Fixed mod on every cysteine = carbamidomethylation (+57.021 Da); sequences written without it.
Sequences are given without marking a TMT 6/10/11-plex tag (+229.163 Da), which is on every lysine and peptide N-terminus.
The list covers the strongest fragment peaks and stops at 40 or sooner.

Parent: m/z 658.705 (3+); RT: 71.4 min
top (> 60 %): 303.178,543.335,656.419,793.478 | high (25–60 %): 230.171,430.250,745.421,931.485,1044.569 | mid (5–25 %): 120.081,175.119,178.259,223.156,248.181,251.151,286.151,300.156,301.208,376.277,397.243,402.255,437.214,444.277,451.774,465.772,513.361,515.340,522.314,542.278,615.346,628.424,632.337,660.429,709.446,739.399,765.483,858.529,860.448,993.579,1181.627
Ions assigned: 175.119 is y1 +R, 303.178 is y2 +Q, 632.337 is y5 +LTD, 745.421 is y6 +L, 860.448 is y7 +D, 931.485 is y8 +A, 1044.569 is y9 +L, 1181.627 is y10 +H, 301.208 is b1 +A, 430.250 is b2 +E, 543.335 is b3 +I, 656.419 is b4 +I, 793.478 is b5 +H, 397.243 is b5++, 465.772 is b6++ +H, 522.314 is b7++ +L, 615.346 is b9++ +AD, 286.151 is y2-NH3, 402.255 is a2, 515.340 is a3, 628.424 is a4, 765.483 is a5, 223.156 is internal IH-CO, 251.151 is internal IH, 300.156 is internal LAD, 437.214 is internal HLAD, 230.171 is whole tag
Matches:
- AEIIHHLADLLTDQR (confidence 0.99)
Calculated monoisotopic mass: 1973.0897 Da | Bonds covered: 12 of 14 | Measured neutral mass: 1973.093 Da

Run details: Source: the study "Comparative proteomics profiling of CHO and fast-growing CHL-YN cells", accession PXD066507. Sample from Cricetulus griseus. Recorded for this sample: tmt channels: CHO-K1-IgG cells, CHL-YN-IgG cells, lung tissue (triplicates); fraction: 24. Protein cleavage by trypsin. Spectra from Orbitrap Fusion Lumos, fragmentation method HCD.